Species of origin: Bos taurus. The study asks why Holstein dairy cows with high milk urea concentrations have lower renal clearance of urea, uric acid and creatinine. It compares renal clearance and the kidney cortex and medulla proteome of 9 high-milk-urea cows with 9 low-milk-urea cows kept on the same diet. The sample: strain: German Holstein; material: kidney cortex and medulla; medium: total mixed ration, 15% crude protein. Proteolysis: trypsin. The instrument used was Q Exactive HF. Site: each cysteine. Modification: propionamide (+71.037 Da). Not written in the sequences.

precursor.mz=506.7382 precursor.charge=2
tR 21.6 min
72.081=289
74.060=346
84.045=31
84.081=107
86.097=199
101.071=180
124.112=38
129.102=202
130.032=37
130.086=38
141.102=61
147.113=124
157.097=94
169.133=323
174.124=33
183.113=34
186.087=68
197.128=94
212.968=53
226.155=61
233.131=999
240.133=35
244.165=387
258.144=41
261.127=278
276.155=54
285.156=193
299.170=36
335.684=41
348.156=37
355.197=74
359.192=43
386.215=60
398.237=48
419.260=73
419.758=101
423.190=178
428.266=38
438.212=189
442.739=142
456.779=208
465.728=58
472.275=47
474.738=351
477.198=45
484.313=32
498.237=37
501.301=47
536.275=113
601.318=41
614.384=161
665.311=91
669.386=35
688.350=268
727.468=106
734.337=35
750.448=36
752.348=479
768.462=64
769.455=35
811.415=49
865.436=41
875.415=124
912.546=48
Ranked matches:
- M(+15.99)LSEIM(+15.99)EK (99%)
Chemical formula: C41H73N9O16S2; Monoisotopic mass: 1011.4617 Da; Matched intensity: 49%; Cleavages seen: 7 of 7; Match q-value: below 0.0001; Species: Bos taurus; Observed mass: 1011.462 Da; Order taken from the database: none
Marked peaks: immonium E-H2O = 84.045, immonium K-NH3 = 84.081, immonium L/I = 86.097, y1-H2O = 129.102, y1-NH3 = 130.086, y1 = 147.113, b2-CH4SO = 197.128, a2 = 233.131, y2-H2O = 258.144, b2 = 261.127, y2 = 276.155, b3 = 348.156, y3-CH4SO = 359.192, y3 = 423.190, y4-CH4SO = 472.275, p-CH4SO++ = 474.738, b4 = 477.198, y4 = 536.275, y5-CH4SO = 601.318, y5 = 665.311, y6-CH4SO = 688.350, y6-H2O = 734.337, y6 = 752.348, y7 = 865.436
Probably mixed in: VGQILKEPK (2+, m/z 506.31): b2 = 157.097, y2 = 244.165, b3 = 285.156, b4 = 398.237, y4 = 501.301, y5 = 614.384, y6 = 727.468, b7 = 768.462, y8 = 912.546